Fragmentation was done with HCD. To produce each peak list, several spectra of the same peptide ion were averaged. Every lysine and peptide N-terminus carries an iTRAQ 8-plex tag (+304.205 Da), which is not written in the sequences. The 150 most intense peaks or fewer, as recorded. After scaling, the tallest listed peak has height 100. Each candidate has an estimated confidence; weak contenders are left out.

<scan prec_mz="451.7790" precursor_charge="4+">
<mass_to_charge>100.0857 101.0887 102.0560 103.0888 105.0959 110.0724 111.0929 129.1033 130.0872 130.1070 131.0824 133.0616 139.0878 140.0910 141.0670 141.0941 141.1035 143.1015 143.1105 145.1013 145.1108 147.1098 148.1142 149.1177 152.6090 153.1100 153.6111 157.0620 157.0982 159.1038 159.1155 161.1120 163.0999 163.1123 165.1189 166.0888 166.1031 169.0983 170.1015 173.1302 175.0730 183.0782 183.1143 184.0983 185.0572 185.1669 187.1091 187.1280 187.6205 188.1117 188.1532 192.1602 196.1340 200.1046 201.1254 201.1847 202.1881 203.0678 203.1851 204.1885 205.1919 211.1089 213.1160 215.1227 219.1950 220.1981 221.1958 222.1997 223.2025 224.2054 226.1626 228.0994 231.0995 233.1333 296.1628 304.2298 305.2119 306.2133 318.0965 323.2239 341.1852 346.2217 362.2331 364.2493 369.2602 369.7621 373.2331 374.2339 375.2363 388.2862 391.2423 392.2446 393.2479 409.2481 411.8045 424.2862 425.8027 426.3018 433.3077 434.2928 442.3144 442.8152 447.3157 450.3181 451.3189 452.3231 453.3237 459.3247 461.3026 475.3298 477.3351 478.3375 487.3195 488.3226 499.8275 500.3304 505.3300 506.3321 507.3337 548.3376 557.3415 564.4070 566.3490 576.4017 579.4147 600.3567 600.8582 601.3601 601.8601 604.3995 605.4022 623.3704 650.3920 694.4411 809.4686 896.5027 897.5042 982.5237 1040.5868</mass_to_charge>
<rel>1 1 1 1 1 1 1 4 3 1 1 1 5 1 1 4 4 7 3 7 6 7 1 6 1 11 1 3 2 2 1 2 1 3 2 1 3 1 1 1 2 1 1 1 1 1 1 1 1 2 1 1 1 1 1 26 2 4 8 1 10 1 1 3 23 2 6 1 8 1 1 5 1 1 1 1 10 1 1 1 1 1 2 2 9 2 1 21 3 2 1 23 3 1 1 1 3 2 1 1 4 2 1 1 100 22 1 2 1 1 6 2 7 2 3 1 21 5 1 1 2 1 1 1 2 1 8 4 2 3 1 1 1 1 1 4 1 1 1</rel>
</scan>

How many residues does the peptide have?
Residues: 8.

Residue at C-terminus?
Lysine [K].

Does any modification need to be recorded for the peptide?
No modification to report.

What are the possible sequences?
SLVSDDKK (0.99)

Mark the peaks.
m/z 226.1626: y1++
m/z 442.3144: y2++
m/z 499.8275: y3++
m/z 557.3415: y4++
m/z 600.8582: y5++
m/z 650.3920: y6++
m/z 392.2446: b1
m/z 505.3300: b2
m/z 604.3995: b3
m/z 433.3077: y1-H2O
m/z 434.2928: y1-NH3
m/z 548.3376: y4-H2O++
m/z 487.3195: b2-H2O
m/z 364.2493: a1
m/z 477.3351: a2
m/z 576.4017: a3
m/z 318.0965: int. SDD
m/z 305.2119: tag ion
m/z 306.2133: tag ion isotope
m/z 393.2479: b1 isotope
m/z 442.8152: y2++ isotope
m/z 478.3375: a2 isotope
m/z 488.3226: b2-H2O isotope
m/z 500.3304: y3++ isotope
m/z 506.3321: b2 isotope
m/z 507.3337: b2 2nd isotope
m/z 601.3601: y5++ isotope
m/z 601.8601: y5++ 2nd isotope
m/z 605.4022: b3 isotope

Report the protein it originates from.
PTS system glucose-specific EIIA component (crr, P69783), residues 9 to 16.